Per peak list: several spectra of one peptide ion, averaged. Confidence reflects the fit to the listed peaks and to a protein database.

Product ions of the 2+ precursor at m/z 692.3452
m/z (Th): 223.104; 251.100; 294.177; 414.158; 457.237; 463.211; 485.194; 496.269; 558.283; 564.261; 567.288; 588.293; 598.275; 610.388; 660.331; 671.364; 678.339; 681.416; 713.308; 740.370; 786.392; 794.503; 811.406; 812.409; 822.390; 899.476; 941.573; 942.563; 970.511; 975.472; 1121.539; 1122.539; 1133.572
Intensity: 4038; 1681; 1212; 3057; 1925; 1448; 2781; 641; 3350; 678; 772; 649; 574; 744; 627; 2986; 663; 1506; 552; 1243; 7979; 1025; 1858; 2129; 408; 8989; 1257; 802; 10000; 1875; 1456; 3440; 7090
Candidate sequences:
* SYYALDITYFK (secure, 99%)
Molecular formula: C68H94N12O19
Theoretical neutral mass: 1382.6758 Da
Matched intensity: 74%
Residues whose order the peaks leave open: S1-Y2, F10-K11
Peak assignments: 223.104 [a(2)], 251.100 [b(2)], 294.177 [y(2)], 414.158 [b(3)], 457.237 [y(3)], 463.211 [int YALD], 485.194 [b(4)], 558.283 [y(4)], 567.288 [y(9)^2], 598.275 [b(5)], 671.364 [y(5)], 713.308 [b(6)], 786.392 [y(6)], 899.476 [y(7)], 970.511 [y(8)], 1133.572 [y(9)]

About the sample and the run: The specimen is from Zea mays. The fragmentation method was CID.